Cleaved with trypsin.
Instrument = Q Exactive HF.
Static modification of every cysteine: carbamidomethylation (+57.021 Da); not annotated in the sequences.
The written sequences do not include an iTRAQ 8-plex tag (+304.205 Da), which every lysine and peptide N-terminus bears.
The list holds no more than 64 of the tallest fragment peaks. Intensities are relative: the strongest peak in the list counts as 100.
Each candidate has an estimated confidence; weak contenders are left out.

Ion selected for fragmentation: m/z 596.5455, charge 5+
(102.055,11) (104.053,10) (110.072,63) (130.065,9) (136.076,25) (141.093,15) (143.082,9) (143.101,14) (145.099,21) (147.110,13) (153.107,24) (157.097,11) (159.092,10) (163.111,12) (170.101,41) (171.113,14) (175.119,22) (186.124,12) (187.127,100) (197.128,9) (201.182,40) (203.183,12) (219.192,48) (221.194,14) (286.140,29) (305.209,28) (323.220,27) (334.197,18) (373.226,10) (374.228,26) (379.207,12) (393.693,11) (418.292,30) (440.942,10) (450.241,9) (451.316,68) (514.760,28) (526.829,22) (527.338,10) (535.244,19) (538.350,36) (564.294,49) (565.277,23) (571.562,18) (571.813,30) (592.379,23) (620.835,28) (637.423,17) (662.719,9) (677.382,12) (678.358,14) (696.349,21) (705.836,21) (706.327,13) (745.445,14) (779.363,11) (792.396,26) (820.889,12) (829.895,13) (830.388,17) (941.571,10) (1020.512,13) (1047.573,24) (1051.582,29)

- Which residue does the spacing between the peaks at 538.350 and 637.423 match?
  A difference of 99.073 is observed; it matches valine (V), residue mass 99.068.

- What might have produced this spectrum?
  SPCHIEVILAEKEQVVSK (confidence 99%)

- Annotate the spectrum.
  * 451.32 = y1
* 110.07 = immonium H
* 564.29 = b7^2
* 538.35 = y2
* 620.84 = b8^2
* 514.76 = b6^2
* 637.42 = y3
* 677.38 = b9^2
* 102.06 = immonium E
* 393.69 = b4^2
* 662.72 = b12^3
* 450.24 = b5^2

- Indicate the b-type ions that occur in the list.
  b4, b5, b6, b7, b8, b9 and b12.

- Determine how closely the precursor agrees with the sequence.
  Theory gives m/z 596.5480; the error is then -4.3 ppm.

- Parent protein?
  Large ribosomal subunit protein uL22 (C7M84_005505, A0A423THI6), residues 142 to 159.